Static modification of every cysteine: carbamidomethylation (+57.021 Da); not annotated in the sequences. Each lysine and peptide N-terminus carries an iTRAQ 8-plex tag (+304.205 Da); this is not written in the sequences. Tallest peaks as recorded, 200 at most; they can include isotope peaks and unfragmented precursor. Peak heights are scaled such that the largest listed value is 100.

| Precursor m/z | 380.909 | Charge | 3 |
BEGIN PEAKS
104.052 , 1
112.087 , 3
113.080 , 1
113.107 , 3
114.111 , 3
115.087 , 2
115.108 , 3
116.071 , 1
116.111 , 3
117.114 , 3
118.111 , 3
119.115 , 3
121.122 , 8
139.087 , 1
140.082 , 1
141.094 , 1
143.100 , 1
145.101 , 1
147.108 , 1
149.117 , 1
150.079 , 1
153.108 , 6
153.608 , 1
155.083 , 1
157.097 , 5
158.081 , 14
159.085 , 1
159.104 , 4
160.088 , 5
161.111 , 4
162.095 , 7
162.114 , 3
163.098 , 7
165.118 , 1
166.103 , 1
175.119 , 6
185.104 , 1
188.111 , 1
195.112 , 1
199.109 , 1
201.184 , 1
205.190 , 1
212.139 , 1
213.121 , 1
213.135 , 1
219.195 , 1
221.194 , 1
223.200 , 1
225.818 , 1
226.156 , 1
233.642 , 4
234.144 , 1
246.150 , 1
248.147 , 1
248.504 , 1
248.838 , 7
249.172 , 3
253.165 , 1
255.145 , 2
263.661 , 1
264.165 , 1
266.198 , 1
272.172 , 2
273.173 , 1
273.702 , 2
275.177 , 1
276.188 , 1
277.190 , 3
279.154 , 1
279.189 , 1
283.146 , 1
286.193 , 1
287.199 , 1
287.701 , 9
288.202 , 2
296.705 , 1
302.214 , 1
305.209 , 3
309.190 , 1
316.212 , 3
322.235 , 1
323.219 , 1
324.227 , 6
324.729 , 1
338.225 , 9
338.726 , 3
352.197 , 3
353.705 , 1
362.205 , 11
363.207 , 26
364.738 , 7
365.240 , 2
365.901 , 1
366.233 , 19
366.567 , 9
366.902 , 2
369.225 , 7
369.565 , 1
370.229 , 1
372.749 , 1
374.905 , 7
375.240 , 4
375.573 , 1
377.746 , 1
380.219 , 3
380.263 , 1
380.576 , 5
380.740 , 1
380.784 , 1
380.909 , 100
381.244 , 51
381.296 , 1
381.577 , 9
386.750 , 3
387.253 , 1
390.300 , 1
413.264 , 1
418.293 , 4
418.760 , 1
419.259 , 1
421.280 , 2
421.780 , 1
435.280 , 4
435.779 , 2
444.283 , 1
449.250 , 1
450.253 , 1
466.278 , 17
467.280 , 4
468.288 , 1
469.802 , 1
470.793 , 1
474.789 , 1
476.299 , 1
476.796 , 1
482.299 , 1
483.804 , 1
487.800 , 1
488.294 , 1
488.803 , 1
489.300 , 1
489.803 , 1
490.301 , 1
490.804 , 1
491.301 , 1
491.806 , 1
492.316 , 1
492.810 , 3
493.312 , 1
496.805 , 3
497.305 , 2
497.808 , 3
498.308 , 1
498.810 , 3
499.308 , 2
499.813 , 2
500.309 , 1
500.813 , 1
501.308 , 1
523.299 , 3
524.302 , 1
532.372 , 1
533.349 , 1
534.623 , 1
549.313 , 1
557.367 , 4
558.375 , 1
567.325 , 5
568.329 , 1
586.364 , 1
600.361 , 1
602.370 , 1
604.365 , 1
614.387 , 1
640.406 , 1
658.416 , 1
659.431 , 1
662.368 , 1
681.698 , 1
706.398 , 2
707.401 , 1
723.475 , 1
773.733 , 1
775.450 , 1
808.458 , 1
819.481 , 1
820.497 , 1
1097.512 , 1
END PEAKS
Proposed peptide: IRTPPPR
Assignment confidence: 99%
Molecular formula: C44[13C]7H89N16[15N]O12
Calculated monoisotopic mass: 1139.7082 Da
Share of listed intensity explained: 55%
Organism: Phaeodactylum tricornutum
Precursor neutral mass: 1139.705 Da
Ions assigned: 380.909 = parent 3+ | 381.244 = parent 3+ iso1 | 466.278 = y4 | 287.701 = b2 2+ | 338.225 = b3 2+ | 381.577 = parent 3+ iso2 | 121.122 = reporter | 374.905 = parent-H2O 3+ | 369.225 = y3 | 175.119 = y1 | 567.325 = y5 | 233.642 = y4 2+ | 418.293 = b1 | 375.240 = parent-H2O 3+ iso1 | 435.280 = b5 2+ | 557.367 = b2-NH3 | 467.280 = y4 iso1 | 113.107 = reporter | 119.115 = reporter | 117.114 = reporter | 118.111 = reporter | 112.087 = R-NH3 immonium | 116.111 = reporter | 386.750 = b4 2+ | 115.108 = reporter | 114.111 = reporter | 352.197 = y3-NH3 | 338.726 = b3 2+ iso1 | 255.145 = y2-NH3 | 706.398 = y6-NH3 | 272.172 = y2 | 288.202 = b2 2+ iso1 | 435.779 = b5 2+ iso1 | 568.329 = y5 iso1 | 375.573 = parent-H2O 3+ iso2 | 279.189 = b2-NH3 2+ | 377.746 = b4-H2O 2+ | 449.250 = y4-NH3 | 234.144 = y4 2+ iso1 | 353.705 = y6-NH3 2+ | 370.229 = y3 iso1 | 390.300 = a1 | 387.253 = b4 2+ iso1 | 658.416 = b3-NH3 | 558.375 = b2-NH3 iso1 | 483.804 = b6 2+ | 468.288 = y4 iso2 | 707.401 = y6-NH3 iso1 | 450.253 = y4-NH3 iso1 | 549.313 = y5-H2O | 273.173 = y2 iso1

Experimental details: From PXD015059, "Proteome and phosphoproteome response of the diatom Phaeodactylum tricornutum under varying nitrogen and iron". Sample: Phaeodactylum tricornutum. Sample conditions: material: cells. Proteolytic enzyme: trypsin. The experiment used LTQ Orbitrap Velos as its mass spectrometer.